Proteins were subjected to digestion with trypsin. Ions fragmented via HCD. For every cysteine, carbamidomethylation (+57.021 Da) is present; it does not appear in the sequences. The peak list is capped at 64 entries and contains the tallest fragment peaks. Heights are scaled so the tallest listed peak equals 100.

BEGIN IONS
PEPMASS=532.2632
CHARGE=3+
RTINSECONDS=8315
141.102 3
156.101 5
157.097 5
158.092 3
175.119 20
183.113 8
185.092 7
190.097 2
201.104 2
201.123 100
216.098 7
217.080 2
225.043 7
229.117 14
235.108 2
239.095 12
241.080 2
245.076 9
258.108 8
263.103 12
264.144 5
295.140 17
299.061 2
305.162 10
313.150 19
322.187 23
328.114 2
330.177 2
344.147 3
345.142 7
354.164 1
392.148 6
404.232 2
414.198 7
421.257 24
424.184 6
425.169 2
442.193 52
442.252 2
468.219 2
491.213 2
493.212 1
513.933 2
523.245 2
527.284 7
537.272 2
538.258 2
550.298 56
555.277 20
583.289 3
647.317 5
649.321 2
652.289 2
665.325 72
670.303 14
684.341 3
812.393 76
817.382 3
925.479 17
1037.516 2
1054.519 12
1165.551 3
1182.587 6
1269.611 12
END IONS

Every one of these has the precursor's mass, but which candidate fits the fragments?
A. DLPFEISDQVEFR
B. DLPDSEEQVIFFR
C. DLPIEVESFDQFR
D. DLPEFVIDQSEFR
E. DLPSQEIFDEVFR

(E)

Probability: 99%
Assignments:
201.123  a2
812.393  y6
665.325  y5
550.298  y4
442.193  int. PSQE
421.257  y3
322.187  y2
555.277  int. PSQEI
175.119  y1
313.150  int. PSQ
295.140  int. PSQ-H2O
925.479  y7
229.117  b2
670.303  b6
1269.611  y10
1054.519  y8
263.103  int. FD
305.162  y2-NH3
245.076  int. DE
258.108  int. QE
185.092  int. PS
345.142  int. SQE
216.098  int. SQ
1182.587  y9
392.148  int. FDE
157.097  int. PS-CO
647.317  y5-H2O
344.147  int. DEV
1165.551  y9-NH3
158.092  y1-NH3
235.108  int. FD-CO
652.289  b6-H2O
404.232  y3-NH3
217.080  int. DE-CO
491.213  int. FDEV